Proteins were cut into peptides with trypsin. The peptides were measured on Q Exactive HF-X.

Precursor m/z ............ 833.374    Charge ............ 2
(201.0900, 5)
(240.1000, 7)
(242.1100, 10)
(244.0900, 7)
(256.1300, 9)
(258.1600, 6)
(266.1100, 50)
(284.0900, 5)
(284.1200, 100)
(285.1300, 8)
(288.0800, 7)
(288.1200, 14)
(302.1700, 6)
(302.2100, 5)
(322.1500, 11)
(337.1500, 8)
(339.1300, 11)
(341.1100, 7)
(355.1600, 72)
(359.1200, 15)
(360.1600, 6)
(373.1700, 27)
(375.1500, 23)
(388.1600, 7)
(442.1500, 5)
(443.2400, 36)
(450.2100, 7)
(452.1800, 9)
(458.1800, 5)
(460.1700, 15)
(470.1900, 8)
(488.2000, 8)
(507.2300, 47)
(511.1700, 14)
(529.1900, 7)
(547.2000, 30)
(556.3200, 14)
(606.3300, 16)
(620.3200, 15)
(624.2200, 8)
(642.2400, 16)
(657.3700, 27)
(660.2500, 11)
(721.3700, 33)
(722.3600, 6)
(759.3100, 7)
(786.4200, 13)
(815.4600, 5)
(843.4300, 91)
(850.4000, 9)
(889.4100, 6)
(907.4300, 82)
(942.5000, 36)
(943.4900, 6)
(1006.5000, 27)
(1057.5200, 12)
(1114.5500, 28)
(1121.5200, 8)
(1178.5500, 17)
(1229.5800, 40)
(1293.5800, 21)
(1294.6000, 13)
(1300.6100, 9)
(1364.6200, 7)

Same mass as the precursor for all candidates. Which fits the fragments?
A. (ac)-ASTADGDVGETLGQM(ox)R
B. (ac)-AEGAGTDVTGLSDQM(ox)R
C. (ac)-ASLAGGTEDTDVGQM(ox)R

The answer is A.

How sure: confident, 99%
Labelled peaks: 201.0900 is b2 | 284.1200 is b3-H2O | 288.1200 is int. TAD | 322.1500 is y2 | 355.1600 is b4-H2O | 359.1200 is int. ADGD | 373.1700 is b4 | 375.1500 is int. STAD | 443.2400 is y4-CH4SO | 450.2100 is y3 | 470.1900 is b5-H2O | 488.2000 is b5 | 507.2300 is y4 | 556.3200 is y5-CH4SO | 620.3200 is y5 | 642.2400 is b7-H2O | 657.3700 is y6-CH4SO | 660.2500 is b7 | 721.3700 is y6 | 759.3100 is b8 | 843.4300 is y8-CH4SO | 850.4000 is y7 | 889.4100 is y8-H2O | 907.4300 is y8 | 942.5000 is y9-CH4SO | 1006.5000 is y9 | 1114.5500 is y11-CH4SO | 1121.5200 is y10 | 1178.5500 is y11 | 1229.5800 is y12-CH4SO | 1293.5800 is y12 | 1300.6100 is y13-CH4SO | 1364.6200 is y13